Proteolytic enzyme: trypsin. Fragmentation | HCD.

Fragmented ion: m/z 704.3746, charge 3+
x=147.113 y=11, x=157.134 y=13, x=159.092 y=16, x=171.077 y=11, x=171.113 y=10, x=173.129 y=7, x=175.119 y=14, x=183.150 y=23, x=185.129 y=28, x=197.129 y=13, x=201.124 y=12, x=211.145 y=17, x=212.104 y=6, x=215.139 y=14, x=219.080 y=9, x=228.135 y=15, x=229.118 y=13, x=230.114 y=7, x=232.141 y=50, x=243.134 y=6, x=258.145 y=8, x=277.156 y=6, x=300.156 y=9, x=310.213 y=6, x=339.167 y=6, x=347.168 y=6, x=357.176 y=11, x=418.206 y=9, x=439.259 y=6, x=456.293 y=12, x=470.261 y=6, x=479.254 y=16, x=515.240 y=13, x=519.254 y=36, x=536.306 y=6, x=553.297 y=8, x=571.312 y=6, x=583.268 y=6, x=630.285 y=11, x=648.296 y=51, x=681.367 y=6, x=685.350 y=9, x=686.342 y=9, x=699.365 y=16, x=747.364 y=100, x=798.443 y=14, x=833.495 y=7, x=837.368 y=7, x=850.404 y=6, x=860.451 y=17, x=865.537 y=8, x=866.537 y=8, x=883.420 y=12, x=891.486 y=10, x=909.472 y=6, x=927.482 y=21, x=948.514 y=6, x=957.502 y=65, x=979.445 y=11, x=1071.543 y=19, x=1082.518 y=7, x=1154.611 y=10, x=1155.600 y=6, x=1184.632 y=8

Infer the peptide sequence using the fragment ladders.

Charge 3+ and m/z 704.3746 put the neutral mass of the precursor at 2110.102 Da.

Stepping through the y ions from the C-terminus, beginning from water plus a proton (19.018):
y1 175.119: +156.101 = R
y2 232.141: +57.022 = G
y3 347.168: +115.027 = D
y4 418.206: +71.038 = A
y5 519.254: +101.048 = T
y6 648.296: +129.042 = E
y7 747.364: +99.068 = V
y8 860.451: +113.087 = L/I
y9 957.502: +97.051 = P
y10 1071.543: +114.041 = N
y11 1184.632: +113.089 = L/I
From the last y ion to the intact peptide (MH+): 926.48 = residues not identified by this step

From a start of one proton (1.007), the b ions read from the N-terminal end:
b2 185.129: +184.122 = possibly A + L/I (order not shown)
b ion 470.261: +285.132 = possibly E + R, or V + W (order not shown)
b ion 571.312: +101.051 = T
b ion 699.365: +128.053 = Q
b ion 798.443: +99.078 = V
b ion 927.482: +129.039 = E
b ion 1154.611: +227.129 = possibly A + R, or L/I + N, or Q + V (order not shown)

Partial sequence: [gap 184.122][gap 285.132]TQVELNPLVETADGR. Any L could be I.

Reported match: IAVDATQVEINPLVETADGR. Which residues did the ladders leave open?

184.122 = IA (calculated 184.121)
285.132 = VDA (calculated 285.132)
Total: 2110.091 Da calculated, 2110.102 Da from the precursor.

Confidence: 99%
Labelled peaks:
y1 +R 175.12
y2 +G 232.14
y3 +D 347.17
y4 +A 418.21
y5 +T 519.25
y6 +E 648.30
y7 +V 747.36
y8 +L 860.45
y9 +P 957.50
y9(2+) 479.25
y10 +N 1071.54
y11 +I 1184.63
b2 +IA 185.13
b5 +VDA 470.26
b6 +T 571.31
b7 +Q 699.37
b8 +V 798.44
b9 +E 927.48
b11 +IN 1154.61
y6-H2O 630.29
b6-H2O 553.30
b9-H2O 909.47
a2 157.13
int(AV) 171.11
int(PL-CO) 183.15
int(VE-CO) 201.12
int(PL) 211.15
int(NP) 212.10
int(EI-CO) 215.14
int(QV) 228.14
int(VE) 229.12
int(TQ) 230.11
int(EI) 243.13
int(PLV) 310.21
int(QVE-H2O) 339.17
int(QVE) 357.18
int(PLVE) 439.26